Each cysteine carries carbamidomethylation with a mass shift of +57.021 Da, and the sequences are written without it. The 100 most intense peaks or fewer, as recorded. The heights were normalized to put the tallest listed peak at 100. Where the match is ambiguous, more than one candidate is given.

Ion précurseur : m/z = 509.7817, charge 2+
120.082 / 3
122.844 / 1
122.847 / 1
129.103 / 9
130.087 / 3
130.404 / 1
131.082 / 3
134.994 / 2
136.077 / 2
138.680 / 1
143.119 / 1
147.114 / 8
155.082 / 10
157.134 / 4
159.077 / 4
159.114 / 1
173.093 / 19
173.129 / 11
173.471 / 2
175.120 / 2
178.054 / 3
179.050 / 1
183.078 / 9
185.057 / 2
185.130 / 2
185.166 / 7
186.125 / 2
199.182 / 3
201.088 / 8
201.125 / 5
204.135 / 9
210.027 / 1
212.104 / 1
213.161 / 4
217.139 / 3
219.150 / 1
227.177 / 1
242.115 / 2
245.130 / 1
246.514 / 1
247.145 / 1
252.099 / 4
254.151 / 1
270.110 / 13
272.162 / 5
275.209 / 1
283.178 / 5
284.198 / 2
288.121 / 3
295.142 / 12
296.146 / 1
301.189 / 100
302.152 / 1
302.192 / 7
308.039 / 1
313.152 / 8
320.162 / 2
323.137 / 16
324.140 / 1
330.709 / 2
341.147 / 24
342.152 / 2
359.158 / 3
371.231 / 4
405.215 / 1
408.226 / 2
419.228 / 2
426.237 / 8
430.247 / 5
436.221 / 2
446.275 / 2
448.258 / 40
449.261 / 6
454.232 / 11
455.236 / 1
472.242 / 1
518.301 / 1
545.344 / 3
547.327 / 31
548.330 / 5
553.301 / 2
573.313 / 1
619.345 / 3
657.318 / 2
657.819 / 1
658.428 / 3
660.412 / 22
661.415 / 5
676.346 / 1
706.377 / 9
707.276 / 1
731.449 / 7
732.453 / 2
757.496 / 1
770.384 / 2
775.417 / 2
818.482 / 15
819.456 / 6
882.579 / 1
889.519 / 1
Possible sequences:
* EASAIVFPGK: 99%
Chemical formula: C47H75N11O14
Calculated mass: 1017.5495 Da
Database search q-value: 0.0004
Taxon: Kuenenia stuttgartiensis
Precursor neutral mass: 1017.549 Da
Marked peaks:
301.189 y3
448.258 y4
547.327 y5
341.147 b4-H2O
660.412 y6
173.093 a2
818.482 y8
270.110 b3-H2O
454.232 b5-H2O
155.082 internal PG
204.135 y2
183.078 b2-H2O
129.103 y1-H2O
201.088 b2
147.114 y1
302.192 y3 iso1
731.449 y7
185.166 internal IV-CO
449.261 y4 iso1
272.162 internal SAI
548.330 y5 iso1
661.415 y6 iso1
283.178 y3-H2O
430.247 y4-H2O
157.134 internal AI-CO
159.077 internal AS
371.231 internal SAIV
213.161 internal IV
131.082 internal AS-CO
120.082 imm F
130.087 y1-NH3
359.158 b4
288.121 b3
553.301 b6-H2O
732.453 y7 iso1
186.125 y2-H2O
185.130 internal AI
330.709 y6(2+)
284.198 internal AIV
342.152 b4-H2O iso1
889.519 y9
247.145 internal VF
254.151 internal SAI-H2O
302.152 internal FPG
245.130 internal FP
219.150 internal VF-CO
455.236 b5-H2O iso1
472.242 b5

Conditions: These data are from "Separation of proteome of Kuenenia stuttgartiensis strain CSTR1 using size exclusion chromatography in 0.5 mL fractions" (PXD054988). In terms of species, the sample is from Candidatus Kuenenia stuttgartensis. Digestion protease: trypsin. The mass spectrometer used was Orbitrap Fusion, with HCD as the fragmentation method.